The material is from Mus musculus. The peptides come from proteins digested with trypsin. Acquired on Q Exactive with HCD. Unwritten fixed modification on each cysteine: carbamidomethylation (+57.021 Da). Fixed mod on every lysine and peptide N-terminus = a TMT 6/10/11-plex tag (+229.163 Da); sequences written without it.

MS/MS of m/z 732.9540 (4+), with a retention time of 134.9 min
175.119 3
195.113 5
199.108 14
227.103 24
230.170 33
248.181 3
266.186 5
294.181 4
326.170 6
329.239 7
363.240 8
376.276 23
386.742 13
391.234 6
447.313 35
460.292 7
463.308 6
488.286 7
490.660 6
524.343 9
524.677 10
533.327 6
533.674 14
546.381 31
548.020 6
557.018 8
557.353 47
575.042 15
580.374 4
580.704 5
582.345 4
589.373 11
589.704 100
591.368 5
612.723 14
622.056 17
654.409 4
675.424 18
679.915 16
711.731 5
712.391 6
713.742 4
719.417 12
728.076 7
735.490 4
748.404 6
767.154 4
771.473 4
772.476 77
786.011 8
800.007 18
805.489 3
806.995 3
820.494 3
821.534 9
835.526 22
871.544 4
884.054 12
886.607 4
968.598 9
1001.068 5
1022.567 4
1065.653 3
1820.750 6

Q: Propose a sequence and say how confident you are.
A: VVTKPKEEAPPPPVPEVAK
Assignment confidence: very strong

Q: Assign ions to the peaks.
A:
195.113: PP internal
199.108: PE-CO internal
227.103: PE internal
230.170: tag ion
294.181: PPV internal
326.170: VPE internal
329.239: b1
376.276: y1
386.742: y5++
391.234: PPPV internal
447.313: y2
488.286: PPPPV internal
490.660: b7+++
533.327: y8++
533.674: b8+++
546.381: y3
557.353: b9+++
589.704: b10+++
622.056: b11+++
654.409: b12+++
675.424: y4
735.490: b7++
772.476: y5
800.007: b8++
835.526: b9++
871.544: y6
884.054: b10++
886.607: b4
968.598: y7
1065.653: y8

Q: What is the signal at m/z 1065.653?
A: The peak at m/z 1065.653 belongs to y8, i.e. the last 8 residues (PPVPEVAK), charge 1+.

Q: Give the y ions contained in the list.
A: y1, y2, y3, y4, y5, y6, y7 and y8.